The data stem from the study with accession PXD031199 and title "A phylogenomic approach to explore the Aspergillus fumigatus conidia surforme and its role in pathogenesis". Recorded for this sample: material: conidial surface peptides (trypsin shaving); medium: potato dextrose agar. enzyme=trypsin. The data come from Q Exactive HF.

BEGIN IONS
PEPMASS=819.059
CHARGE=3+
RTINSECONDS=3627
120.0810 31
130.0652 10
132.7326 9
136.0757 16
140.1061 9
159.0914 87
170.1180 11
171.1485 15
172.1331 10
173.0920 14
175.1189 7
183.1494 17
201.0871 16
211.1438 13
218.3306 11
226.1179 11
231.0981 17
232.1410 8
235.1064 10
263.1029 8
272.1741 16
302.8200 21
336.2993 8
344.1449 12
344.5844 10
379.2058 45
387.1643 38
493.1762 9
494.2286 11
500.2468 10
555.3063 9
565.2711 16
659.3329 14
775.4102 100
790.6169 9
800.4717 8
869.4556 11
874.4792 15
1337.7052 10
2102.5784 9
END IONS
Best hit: AEWIVEDFQSGATM(+15.99)VPLADFGR, probability 90%
Mods: oxidation on M14; Formula: C110H163N27O35S; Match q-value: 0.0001; Protein: Aspergillopepsin, putaitve (AFUA_7G01200, Q4WAG2); Measured neutral mass: 2454.155 Da
Labelled peaks:
120.0810,immonium F
159.0914,immonium W
173.0920,a_2
175.1189,y_1
183.1494,internal PL-CO
201.0871,b_2
211.1438,internal PL
232.1410,y_2
235.1064,internal DF-CO
263.1029,internal DF
344.1449,internal VED
379.2058,y_3
387.1643,b_3
494.2286,y_4
500.2468,b_4
565.2711,y_5
775.4102,y_7
874.4792,y_8